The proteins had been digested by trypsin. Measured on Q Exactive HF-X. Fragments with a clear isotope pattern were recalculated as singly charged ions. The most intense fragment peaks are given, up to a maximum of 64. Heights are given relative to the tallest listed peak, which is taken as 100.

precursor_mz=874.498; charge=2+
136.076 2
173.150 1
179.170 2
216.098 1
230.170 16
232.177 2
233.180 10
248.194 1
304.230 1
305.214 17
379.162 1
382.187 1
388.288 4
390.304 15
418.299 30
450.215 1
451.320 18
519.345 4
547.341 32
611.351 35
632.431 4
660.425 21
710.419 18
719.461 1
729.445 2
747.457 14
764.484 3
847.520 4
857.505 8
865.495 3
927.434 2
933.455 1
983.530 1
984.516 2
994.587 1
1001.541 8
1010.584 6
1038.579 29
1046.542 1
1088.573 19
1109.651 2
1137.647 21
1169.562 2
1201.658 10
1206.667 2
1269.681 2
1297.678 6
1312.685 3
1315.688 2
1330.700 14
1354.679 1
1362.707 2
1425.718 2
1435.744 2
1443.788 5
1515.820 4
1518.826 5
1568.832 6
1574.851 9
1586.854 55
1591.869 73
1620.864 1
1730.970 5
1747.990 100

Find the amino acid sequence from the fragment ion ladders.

The precursor's neutral mass is 1746.981 Da, given m/z 874.498 and charge 2+.

y ions read from the C-terminal end; the starting point is water plus a proton (19.018):
y1 451.320: +432.302 = K(+304.21)
y2 611.351: +160.031 = C(+57.02)
y3 710.419: +99.068 = V
y5 1001.541: +291.122 = a gap that could be Q + Y
y6 1088.573: +87.032 = S
y7 1201.658: +113.085 = L/I
y8 1330.700: +129.042 = E
Taking the last y ion from MH+ leaves 417.29 = L/I with the terminal +304.21

The b series is read from the N-terminus and starts from a proton (1.007):
b1 418.299: +417.292 = L/I with the terminal +304.21
b2 547.341: +129.042 = E
b3 660.425: +113.084 = L/I
b4 747.457: +87.032 = S
b6 1038.579: +291.122 = a gap that could be Q + Y
b7 1137.647: +99.068 = V
b8 1297.678: +160.031 = C(+57.02)
Beyond the last b ion, up to the whole peptide (MH+, less water): 432.30 = K(+304.21)

Reading, N- to C-terminus: (tmtpro)-LELS{291.122}VC(cam)K(tmtpro) (unresolved stretches are given as masses). Any L could be I.

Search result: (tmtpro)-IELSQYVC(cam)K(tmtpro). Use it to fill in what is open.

The gap of 291.122 is QY, calculated 291.122.
Calculated mass 1746.984 Da; observed 1746.981 Da.

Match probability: 99%
Fragment assignments: 136.076 Imm-Y; 216.098 int(SQ); 305.214 tag ion; 379.162 int(SQY); 390.304 a1+; 418.299 b1+; 451.320 y1+; 519.345 a2+; 547.341 b2+; 611.351 y2+; 632.431 a3+; 660.425 b3+; 710.419 y3+; 719.461 a4+; 729.445 b4-H2O+; 747.457 b4+; 857.505 b5-H2O+; 865.495 precursor-H2O++; 984.516 y5-NH3+; 1001.541 y5+; 1010.584 a6+; 1038.579 b6+; 1088.573 y6+; 1109.651 a7+; 1137.647 b7+; 1201.658 y7+; 1269.681 a8+; 1297.678 b8+; 1312.685 y8-H2O+; 1330.700 y8+; 1747.990 precursor+